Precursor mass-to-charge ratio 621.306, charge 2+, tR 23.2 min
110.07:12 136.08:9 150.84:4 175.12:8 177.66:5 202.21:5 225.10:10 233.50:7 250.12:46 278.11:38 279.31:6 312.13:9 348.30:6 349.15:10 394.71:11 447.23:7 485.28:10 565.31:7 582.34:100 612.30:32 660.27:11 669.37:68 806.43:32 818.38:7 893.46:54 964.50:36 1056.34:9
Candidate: NYASHSPPVNR
P(correct): 0.99
Mods: none | Calculated mass: 1240.5949 Da | Matched intensity: 91% | Protein match: AMSH-like protease (STAMBPL1, Q96FJ0) | Position in protein: 237-247 | Residues whose order the peaks leave open: N1-Y2, P8-N10
Peaks accounted for: y1 175.12; y4 485.28; y5 582.34; y6 669.37; y7 806.43; y8 893.46; y8++ 447.23; y9 964.50; b2 278.11; b3 349.15; b6 660.27; y5-NH3 565.31; y7-H2O++ 394.71; a2 250.12; p-H2O++ 612.30; int SH 225.10; int SHS 312.13; immonium H 110.07; immonium Y 136.08

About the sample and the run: Taxonomy: Homo sapiens. The data were collected using HCD fragmentation.